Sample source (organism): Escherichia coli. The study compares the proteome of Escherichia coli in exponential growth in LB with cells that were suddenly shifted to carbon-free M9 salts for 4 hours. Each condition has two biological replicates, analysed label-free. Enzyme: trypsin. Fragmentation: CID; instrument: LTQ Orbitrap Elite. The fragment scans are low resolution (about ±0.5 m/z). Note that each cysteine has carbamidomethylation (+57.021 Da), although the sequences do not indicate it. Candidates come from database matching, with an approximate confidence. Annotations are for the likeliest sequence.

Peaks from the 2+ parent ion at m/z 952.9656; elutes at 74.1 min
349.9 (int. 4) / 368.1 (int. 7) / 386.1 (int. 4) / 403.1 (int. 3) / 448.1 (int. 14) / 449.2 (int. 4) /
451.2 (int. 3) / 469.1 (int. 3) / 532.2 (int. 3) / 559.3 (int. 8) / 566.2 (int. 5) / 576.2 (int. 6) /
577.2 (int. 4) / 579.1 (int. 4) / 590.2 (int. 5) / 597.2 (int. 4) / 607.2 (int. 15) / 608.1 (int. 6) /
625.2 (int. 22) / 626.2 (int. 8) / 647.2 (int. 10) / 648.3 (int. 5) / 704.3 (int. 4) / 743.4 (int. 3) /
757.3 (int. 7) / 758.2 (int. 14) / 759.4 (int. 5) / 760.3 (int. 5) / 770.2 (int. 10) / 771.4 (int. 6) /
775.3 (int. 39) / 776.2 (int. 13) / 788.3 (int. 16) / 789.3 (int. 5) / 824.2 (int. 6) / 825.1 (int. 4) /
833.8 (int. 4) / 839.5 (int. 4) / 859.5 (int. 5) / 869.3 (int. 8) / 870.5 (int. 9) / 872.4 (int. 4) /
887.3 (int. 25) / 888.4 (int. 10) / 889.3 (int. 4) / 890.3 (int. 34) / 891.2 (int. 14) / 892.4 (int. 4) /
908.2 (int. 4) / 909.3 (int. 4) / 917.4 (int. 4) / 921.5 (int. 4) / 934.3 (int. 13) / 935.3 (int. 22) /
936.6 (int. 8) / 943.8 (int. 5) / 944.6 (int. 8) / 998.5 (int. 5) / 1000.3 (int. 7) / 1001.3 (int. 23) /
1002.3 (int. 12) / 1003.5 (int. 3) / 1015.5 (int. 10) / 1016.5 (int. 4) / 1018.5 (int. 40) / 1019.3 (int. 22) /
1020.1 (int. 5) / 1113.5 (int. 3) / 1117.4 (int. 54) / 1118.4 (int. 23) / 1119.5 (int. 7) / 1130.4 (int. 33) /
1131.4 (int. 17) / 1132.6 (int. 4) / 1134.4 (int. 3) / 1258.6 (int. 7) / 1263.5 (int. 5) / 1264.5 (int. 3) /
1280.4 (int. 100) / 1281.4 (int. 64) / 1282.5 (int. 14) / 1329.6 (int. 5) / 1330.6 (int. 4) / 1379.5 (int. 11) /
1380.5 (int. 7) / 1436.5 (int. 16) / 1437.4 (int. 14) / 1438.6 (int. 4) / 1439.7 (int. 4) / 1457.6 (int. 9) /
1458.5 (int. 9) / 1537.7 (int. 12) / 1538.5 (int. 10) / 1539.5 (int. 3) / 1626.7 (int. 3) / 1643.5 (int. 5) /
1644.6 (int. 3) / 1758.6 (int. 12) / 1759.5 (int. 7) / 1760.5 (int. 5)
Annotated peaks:
ion	m/z
y10	1280.4
y10 iso1	1281.4
y9	1117.4
y8	1018.5
y6	775.3
y7	890.3
b10	1130.4
b8	887.3
y8-NH3	1001.3
y9 iso1	1118.4
y8 iso1	1019.3
b6	625.2
b10 iso1	1131.4
y12	1436.5
b7	788.3
b6-H2O	607.2
y7 iso1	891.2
y6-NH3	758.2
y12 iso1	1437.4
y3	448.1
y6 iso1	776.2
y13	1537.7
y8-NH3 iso1	1002.3
b15	1758.6
y11	1379.5
y5	647.2
b8 iso1	888.4
b7-H2O	770.2
b9	1015.5
b13	1457.6
b13 iso1	1458.5
y9++	559.3
precursor-NH3++	944.6
b8-H2O	869.3
b6 iso1	626.2
y11 iso1	1380.5
b15 iso1	1759.5
b3	368.1
y8-H2O	1000.3
y6-H2O	757.3
b11	1258.6
b7-H2O iso1	771.4
y4	576.2
y5 iso1	648.3
b12	1329.6
b14	1643.5
precursor-H2O++	943.8
y6-NH3 iso1	759.4
b7 iso1	789.3
a6	597.2
y3 iso1	449.2
b9 iso1	1016.5
b12 iso1	1330.6
b14 iso1	1644.6
b4-H2O	451.2
b10-NH3	1113.5
b4	469.1
What it could be:
#1 [Gln->pyro-Glu]-QKQTGVYVQDQAQWDK - very high, 99%
Chemical formula: C84H125N23O28; Monoisotopic mass: 1903.9064 Da; Species: Escherichia coli; Measured neutral mass: 1903.917 Da; Order not shown by the fragments: Q1-Q3